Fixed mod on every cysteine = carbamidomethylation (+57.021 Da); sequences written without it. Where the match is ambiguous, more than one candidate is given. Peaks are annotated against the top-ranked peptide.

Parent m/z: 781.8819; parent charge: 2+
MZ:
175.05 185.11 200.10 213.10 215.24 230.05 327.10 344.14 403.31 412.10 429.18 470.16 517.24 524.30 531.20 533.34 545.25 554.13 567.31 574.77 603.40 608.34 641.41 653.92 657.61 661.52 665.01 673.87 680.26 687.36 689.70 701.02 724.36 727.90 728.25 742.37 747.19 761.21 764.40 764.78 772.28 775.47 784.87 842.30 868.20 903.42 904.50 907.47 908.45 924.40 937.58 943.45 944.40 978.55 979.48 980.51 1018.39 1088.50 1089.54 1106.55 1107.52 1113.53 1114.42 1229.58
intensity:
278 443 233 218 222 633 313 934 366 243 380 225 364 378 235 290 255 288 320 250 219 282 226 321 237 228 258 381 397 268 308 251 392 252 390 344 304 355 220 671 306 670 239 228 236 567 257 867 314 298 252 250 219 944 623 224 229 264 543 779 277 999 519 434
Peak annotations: {"175.05": "y1", "213.10": "b2-NH3", "230.05": "b2", "327.10": "b3-NH3", "344.14": "b3", "429.18": "a4", "517.24": "y4", "554.13": "y10++", "567.31": "b5-H2O", "724.36": "y13++", "842.30": "b8-H2O", "907.47": "y8", "908.45": "y8 iso1", "978.55": "y9", "979.48": "y9 iso1", "1088.50": "y10-H2O", "1106.55": "y10", "1107.52": "y10 iso1"}
First choice: DNNIQAGFADDKVR, probability 99%
Formula: C65H103N21O24
Monoisotopic mass: 1561.7485 Da
Error: +0.5 ppm
Explained intensity: 35%
Bond coverage: 8 of 13
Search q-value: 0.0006
Source protein: Hemolysin-type calcium-binding region (Tery_2055, Q113M8)
Location: 440-453
Measured neutral mass: 1561.749 Da
Residues the ladder does not order: G7-D10, D11-V13

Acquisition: The analysed material came from Trichodesmium erythraeum IMS101. Trichodesmium erythraeum IMS101 was grown under replete, iron-limited, phosphorus-limited and Fe/P co-limited conditions. Cell lines had been selected under 380 or 750 ppm CO2 for about 7 years. The study compares label-free proteomes across nutrient and CO2 treatments with three biological replicates each. Recorded for this sample: strain: IMS101. The proteins underwent trypsin digestion. Recorded on Orbitrap Fusion. Fragment m/z values are accurate only to about 0.5.